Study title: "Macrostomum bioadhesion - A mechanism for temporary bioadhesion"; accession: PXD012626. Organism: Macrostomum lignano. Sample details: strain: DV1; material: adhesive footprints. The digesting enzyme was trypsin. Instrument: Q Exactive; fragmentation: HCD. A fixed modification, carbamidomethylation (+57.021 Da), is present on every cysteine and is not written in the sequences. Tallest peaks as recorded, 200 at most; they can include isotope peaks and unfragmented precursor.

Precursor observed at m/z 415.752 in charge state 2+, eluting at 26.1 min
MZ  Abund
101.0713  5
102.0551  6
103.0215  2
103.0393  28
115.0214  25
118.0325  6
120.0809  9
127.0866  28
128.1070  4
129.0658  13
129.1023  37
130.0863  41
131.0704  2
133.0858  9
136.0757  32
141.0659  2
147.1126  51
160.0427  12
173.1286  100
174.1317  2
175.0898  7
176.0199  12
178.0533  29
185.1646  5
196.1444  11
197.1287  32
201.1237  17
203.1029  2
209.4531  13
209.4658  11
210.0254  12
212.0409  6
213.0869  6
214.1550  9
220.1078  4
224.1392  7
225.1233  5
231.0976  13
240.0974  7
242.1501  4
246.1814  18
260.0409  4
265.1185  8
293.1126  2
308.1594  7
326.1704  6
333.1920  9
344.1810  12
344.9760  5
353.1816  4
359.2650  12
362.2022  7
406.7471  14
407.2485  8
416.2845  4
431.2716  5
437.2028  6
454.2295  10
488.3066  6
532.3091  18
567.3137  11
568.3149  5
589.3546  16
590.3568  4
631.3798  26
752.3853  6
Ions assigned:
mz,ion
147.1126,y(1)
246.1814,y(2)
359.2650,y(3)
488.3066,y(4)
589.3546,y(5)
242.1501,b(2)
129.1023,y(1)-H2O
130.0863,y(1)-NH3
224.1392,b(2)-H2O
225.1233,b(2)-NH3
326.1704,b(3)-NH3
454.2295,b(4)-H2O
567.3137,b(5)-H2O
101.0713,a(1)
214.1550,a(2)
406.7471,parent-H2O++
344.1810,internal LTE
102.0551,imm(E)
407.2485,parent-H2O++ iso1
568.3149,b(5)-H2O iso1
590.3568,y(5) iso1
Leading candidate: QLTELVK
Match confidence: 0.99
Mods: none
Molecular formula: C37H67N9O12
Matched intensity: 33%
Cleavages seen: 5 of 6
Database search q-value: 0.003
Observed mass: 829.489 Da